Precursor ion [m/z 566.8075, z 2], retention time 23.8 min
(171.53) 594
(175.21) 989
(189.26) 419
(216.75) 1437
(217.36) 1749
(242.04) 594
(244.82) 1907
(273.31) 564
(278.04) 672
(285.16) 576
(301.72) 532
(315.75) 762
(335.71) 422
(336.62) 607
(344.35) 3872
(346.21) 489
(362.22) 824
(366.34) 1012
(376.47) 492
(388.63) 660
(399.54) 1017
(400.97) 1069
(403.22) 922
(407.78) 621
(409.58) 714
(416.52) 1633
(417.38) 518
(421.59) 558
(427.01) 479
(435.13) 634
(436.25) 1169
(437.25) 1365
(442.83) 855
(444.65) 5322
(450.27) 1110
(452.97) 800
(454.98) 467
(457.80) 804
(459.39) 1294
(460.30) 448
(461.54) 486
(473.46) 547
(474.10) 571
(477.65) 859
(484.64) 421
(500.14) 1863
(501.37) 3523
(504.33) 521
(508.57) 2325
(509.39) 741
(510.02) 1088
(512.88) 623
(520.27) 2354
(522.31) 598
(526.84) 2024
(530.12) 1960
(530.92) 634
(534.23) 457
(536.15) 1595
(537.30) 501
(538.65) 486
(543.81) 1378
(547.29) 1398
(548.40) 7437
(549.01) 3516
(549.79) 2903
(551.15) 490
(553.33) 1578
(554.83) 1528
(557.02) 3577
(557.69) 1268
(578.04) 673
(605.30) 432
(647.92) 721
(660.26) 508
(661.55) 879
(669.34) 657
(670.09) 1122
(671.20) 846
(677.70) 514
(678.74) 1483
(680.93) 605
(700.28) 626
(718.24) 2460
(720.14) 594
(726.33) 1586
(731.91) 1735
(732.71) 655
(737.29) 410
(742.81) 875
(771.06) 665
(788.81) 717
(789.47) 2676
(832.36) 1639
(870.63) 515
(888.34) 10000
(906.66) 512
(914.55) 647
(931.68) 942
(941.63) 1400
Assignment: MLVGGIEAGGTK (98%)
Modifications: none
Formula: C48H85N13O16S
Calculated mass: 1131.5958 Da
Precursor mass error: +4.1 ppm
Share of listed intensity explained: 26%
Backbone bonds with an ion: 6 of 11
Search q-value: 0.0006
Precursor neutral mass: 1131.600 Da
Identified fragments:
244.82 b2
344.35 b3
362.22 y4
400.97 b4
444.65 y10^2+
501.37 y11^2+
553.33 b6-H2O
557.69 precursor-H2O^2+
700.28 b7
789.47 y9
888.34 y10

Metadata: Taxon: Trichococcus patagoniensis. Experimental condition: strain: DSM 18806T; material: cells; treatment: growth at 30 °C; extract: French press lysate, in-gel tryptic digest; fraction: gel slice c. The digest was prepared with trypsin. Acquisition details: instrument LTQ Orbitrap, fragmentation CID. Fragments were measured at unit resolution, so match them within 0.5 m/z.